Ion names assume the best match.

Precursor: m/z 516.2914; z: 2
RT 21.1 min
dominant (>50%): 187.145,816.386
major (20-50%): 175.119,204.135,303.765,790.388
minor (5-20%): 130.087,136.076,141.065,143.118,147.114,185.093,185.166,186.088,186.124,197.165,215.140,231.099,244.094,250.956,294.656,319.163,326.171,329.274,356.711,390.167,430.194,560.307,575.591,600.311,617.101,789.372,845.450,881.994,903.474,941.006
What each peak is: y_1 +K = 147.114; y_2 +G = 204.135; y_3 +D = 319.163; y_5 +LQ = 560.307; y_7 +TE = 790.388; y_8 +L = 903.474; y_1-NH3 = 130.087; y_2-H2O = 186.124; y_4-NH3 = 430.194
First choice: KLTELQDGK
How sure: confident, 99%
PTMs: none
Precursor mass error: +2.3 ppm
Taxon: Equus caballus
Precursor neutral mass: 1030.568 Da

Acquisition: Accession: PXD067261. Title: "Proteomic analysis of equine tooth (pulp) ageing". Sampled organism(s): Equus caballus. Label-free proteomics of horse cheek tooth dental pulp to characterise protein changes with ageing and dental disease. Teeth came from mature adult, old healthy and diseased (apical infection) horses, with old healthy teeth as age-matched controls for disease. Conditions of this sample: material: dental pulp of cheek tooth; extract: guanidine hydrochloride extract. Proteins were digested with trypsin. Instrument | Q Exactive HF.